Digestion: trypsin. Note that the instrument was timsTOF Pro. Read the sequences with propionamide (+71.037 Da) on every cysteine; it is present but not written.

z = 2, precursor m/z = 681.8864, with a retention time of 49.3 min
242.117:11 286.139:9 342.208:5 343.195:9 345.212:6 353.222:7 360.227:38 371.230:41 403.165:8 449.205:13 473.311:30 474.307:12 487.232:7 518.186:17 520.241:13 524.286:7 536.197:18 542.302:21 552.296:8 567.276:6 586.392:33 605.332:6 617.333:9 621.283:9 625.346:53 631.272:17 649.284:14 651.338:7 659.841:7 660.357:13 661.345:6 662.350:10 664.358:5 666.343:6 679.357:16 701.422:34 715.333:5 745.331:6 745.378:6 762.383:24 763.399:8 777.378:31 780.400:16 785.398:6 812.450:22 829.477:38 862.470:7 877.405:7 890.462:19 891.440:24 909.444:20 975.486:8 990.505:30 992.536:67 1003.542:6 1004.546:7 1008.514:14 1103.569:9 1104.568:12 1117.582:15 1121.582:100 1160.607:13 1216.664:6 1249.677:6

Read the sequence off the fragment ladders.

The uncharged mass of the precursor at m/z 681.8864 (2+) is 1361.758 Da.

y ladder as read from the C-terminus, with water plus a proton (19.018) as the base:
y? 360.227: +341.209 = an unresolved gap
y? 473.311: +113.084 = L/I
y? 586.392: +113.081 = L/I
y? 701.422: +115.030 = D
y? 829.477: +128.055 = Q
y? 992.536: +163.059 = Y
y? 1121.582: +129.046 = E
y? 1249.677: +128.095 = K
The gap from the last y ion to the whole peptide (MH+) is 113.09, which corresponds to L/I

For the b series, read from the N-terminus and start from a proton (1.007):
b? 371.230: +370.223 = an unresolved gap
b? 662.350: +291.120 = tentatively Q + Y, order unknown
b? 777.378: +115.028 = D
b? 890.462: +113.084 = L/I
b? 1003.542: +113.080 = L/I
b? 1117.582: +114.040 = N
b? 1216.664: +99.082 = V
What is left from the last b ion to MH+ less water: 128.09 = K

Result: LKEYQDLLNVK, 1361.755 Da (calculated). These steps cannot tell L from I.

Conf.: 99%
Peak identities: 342.208: y6-H2O++, 343.195: y3-NH3, 353.222: b3-H2O, 360.227: y3, 371.230: b3, 473.311: y4, 520.241: internal YQDL, 536.197: internal EYQD, 552.296: y9-H2O++, 586.392: y5, 625.346: y10++, 662.350: b5, 701.422: y6, 777.378: b6, 812.450: y7-NH3, 829.477: y7, 862.470: a7, 890.462: b7, 992.536: y8, 1003.542: b8, 1004.546: b8 isotope, 1103.569: y9-H2O, 1104.568: y9-NH3, 1117.582: b9, 1121.582: y9, 1216.664: b10, 1249.677: y10